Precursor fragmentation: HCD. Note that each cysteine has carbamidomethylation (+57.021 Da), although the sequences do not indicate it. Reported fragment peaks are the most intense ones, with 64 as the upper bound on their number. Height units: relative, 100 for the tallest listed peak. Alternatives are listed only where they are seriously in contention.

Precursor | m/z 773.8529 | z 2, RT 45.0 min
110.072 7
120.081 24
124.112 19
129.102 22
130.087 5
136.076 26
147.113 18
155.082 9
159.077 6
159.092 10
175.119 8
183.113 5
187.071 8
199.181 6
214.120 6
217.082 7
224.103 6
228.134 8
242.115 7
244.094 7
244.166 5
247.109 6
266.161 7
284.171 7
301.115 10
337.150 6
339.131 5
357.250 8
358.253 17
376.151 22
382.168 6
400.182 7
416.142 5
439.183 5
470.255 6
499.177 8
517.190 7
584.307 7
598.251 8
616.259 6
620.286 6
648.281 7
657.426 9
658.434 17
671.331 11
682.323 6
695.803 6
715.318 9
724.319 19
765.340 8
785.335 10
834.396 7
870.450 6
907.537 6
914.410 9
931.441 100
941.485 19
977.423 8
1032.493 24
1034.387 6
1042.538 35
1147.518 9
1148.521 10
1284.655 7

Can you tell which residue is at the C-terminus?
K (lysine).

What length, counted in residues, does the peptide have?
14 residues in total.

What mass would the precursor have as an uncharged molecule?
Mass (neutral) 1545.691 Da, computed as (m/z − 1.00728) × 2.

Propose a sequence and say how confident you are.
VGGGEDTPYSNWHK, 0.99

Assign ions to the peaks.
931.441: y7, 136.076: immonium Y, 1032.493: y8, 129.102: a2, 724.319: y13^2, 147.113: y1, 671.331: y5, 159.092: immonium W, 301.115: internal-GGGE, 785.335: internal-PYSNWH, 1148.521: y9 M+1, 914.410: y7-17, 1147.518: y9, 715.318: y13-18^2, 765.340: p-17^2, 598.251: b7-18, 187.071: internal-GE, 110.072: immonium H, 284.171: y2, 834.396: y6, 266.161: y2-18, 400.182: b5, 648.281: internal-PYSNW, 217.082: internal-DT, 244.094: internal-GGE, 695.803: y12^2, 382.168: b5-18, 616.259: b7, 214.120: b3, 470.255: y3, 159.077: internal-GE-28, 130.087: y1-17

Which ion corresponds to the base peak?
The ion y7 gives the peak at m/z 931.441; it corresponds to the last 7 residues (PYSNWHK), charge 1+.

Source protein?
Complement component C1q receptor (CD93, Q9NPY3), residues 117 to 130.

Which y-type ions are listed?
y1, y2, y3, y5, y6, y7, y8, y9, y12 and y13.

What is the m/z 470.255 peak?
The ion y3 accounts for m/z 470.255: the last 3 residues (WHK), charge 1+.